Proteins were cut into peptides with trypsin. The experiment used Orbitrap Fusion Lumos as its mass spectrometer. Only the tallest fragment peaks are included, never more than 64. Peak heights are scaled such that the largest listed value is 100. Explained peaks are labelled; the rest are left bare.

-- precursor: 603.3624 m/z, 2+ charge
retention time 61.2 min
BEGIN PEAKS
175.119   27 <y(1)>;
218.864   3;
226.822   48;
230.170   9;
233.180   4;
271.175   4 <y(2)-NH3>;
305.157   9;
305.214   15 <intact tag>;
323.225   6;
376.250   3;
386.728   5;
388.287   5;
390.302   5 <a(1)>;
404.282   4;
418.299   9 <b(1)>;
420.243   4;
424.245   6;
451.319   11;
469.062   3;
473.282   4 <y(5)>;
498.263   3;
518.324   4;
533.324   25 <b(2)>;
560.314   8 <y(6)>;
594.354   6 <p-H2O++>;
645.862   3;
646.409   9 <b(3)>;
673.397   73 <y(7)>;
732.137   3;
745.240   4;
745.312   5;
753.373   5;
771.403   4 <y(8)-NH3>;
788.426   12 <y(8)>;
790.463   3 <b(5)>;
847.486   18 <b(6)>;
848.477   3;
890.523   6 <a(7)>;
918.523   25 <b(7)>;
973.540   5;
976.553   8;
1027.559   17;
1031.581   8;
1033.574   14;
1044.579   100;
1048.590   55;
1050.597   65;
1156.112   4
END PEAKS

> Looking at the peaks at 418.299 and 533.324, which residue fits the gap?
The gap amounts to 115.025; the matching residue is aspartate (D) at residue mass 115.027.

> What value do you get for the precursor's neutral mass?
1204.710 Da [(m/z − 1.00728) × 2].

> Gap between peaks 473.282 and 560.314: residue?
The gap amounts to 87.032; the matching residue is serine (S) at residue mass 87.032.

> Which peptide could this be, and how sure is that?
(+304.21)-LDLSGGAIR (confidence 0.99)

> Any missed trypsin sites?
Missed sites: 0.

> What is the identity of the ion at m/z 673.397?
The peak at m/z 673.397 is the ion y(7), which here means the last 7 residues (LSGGAIR), charge 1+.

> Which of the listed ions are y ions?
y1, y5, y6, y7 and y8.